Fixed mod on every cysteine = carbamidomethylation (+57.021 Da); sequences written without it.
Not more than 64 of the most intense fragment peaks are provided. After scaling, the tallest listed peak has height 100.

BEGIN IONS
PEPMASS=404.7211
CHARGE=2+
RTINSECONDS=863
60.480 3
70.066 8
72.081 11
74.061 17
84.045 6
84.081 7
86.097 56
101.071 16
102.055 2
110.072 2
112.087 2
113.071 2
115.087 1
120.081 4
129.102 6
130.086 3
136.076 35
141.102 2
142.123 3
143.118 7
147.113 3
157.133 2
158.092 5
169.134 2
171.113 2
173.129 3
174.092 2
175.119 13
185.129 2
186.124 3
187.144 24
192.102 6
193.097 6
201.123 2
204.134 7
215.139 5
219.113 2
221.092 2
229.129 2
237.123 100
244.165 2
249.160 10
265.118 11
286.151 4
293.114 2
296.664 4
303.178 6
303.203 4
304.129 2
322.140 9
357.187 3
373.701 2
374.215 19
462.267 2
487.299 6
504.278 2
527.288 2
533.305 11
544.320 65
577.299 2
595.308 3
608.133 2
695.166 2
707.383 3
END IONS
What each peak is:
74.061  a1
86.097  imm. L/I
112.087  imm. R-NH3
136.076  imm. Y
143.118  internal-GI-CO
157.133  internal-IA-CO
158.092  y1-NH3
171.113  internal-GI
175.119  y1
185.129  internal-IA
193.097  internal-YG-CO
221.092  internal-YG
229.129  y2-NH3
237.123  a2
265.118  b2
286.151  y3-NH3
303.178  y3
304.129  b3-H2O
322.140  b3
357.187  y4-NH3
374.215  y4
487.299  y5
544.320  y6
707.383  y7
Candidates, best first: {"TYGIAGAR": "very strong, 99%"}
Chemical formula: C35H57N11O11 | Error: +4.6 ppm | Explained intensity: 68% | Cleavages seen: 6 of 7 | From protein: Aminotransferase (dapL2, L7VT25) | Location: 238-245 | Taxon: Thermoclostridium stercorarium | Observed mass: 807.428 Da | Stretches of unproven order: G6-A7

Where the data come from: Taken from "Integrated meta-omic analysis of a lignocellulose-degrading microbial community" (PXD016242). Experimental condition: organism: SEM1b microbial consortium (Ruminiclostridium thermocellum, Coprothermobacter proteolyticus, Methanothermobacter thermautotrophicus and others); material: cells from culture; medium: spruce cellulose medium; time: 38 h. The peptides come from proteins digested with trypsin. Instrument: Q Exactive, HCD.